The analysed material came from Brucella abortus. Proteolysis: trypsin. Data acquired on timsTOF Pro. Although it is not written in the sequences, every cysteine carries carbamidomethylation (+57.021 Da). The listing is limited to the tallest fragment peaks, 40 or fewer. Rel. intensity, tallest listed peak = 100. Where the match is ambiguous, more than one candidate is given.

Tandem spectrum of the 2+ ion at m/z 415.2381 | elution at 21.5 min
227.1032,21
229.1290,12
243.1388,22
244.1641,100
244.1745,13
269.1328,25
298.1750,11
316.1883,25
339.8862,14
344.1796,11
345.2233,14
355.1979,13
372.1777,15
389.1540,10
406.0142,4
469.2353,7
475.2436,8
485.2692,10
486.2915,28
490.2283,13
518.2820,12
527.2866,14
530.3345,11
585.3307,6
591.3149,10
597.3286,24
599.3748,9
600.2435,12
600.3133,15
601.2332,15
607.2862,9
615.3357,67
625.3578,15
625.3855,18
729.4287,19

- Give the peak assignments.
  - 244.1641: y_2
- 615.3357: y_5
- 486.2915: y_4
- 316.1883: a_3
- 597.3286: y_5-H2O
- 227.1032: internal-EP
- 372.1777: internal-ELE
- 355.1979: y_3-H2O
- 344.1796: b_3

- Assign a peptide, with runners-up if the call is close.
  TLELEPK, probability 90%

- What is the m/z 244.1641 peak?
  mz=244.1641; ion=y_2; description=the last 2 residues (PK), charge 1+